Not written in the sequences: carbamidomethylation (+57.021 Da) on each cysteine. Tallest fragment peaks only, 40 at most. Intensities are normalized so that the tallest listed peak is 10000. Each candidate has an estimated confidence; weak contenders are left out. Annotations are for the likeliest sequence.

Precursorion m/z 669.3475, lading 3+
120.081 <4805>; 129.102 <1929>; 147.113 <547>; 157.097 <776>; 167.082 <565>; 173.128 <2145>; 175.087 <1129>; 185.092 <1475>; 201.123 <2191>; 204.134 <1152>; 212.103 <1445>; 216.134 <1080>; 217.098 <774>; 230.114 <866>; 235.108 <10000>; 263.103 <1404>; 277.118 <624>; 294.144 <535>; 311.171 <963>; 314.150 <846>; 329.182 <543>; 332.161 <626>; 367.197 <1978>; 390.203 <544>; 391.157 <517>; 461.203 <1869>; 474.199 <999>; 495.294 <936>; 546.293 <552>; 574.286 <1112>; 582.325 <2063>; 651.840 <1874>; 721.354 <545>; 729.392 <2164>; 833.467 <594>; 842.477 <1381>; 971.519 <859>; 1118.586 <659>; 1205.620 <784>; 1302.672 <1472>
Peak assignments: y1 +K (147.113); y2 +G (204.134); y3 +Y (367.197); y4 +K (495.294); y5 +S (582.325); y6 +F (729.392); y7 +L (842.477); y8 +E (971.519); y9 +F (1118.586); y10 +S (1205.620); y11 +P (1302.672); y11++ (651.840); b2 +DF (263.103); b3 +Q (391.157); y1-H2O (129.102); b4-H2O (474.199); a2 (235.108); internal-PS-CO (157.097); internal-PS-H2O (167.082); internal-TV-CO (173.128); internal-PS (185.092); internal-TV (201.123); internal-QT-H2O (212.103); internal-SK (216.134); internal-QT (230.114); internal-FE (277.118); internal-QTV-H2O (311.171); internal-PSF-H2O (314.150); internal-QTV (329.182); internal-PSF (332.161); internal-FEL (390.203); internal-PSFE (461.203); internal-PSFEL (574.286); internal-PSFELF (721.354); imm F (120.081)
Candidate peptides:
1. DFQTVLPSFELFSKYGK (99%)
Calculated monoisotopic mass: 2005.0197 Da
Share of listed intensity explained: 94%
Backbone bonds with an ion: 13 of 16

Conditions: Conditions of this sample: run type: standard. The experiment used HCD for fragmentation. Sample: chemically synthesised peptides.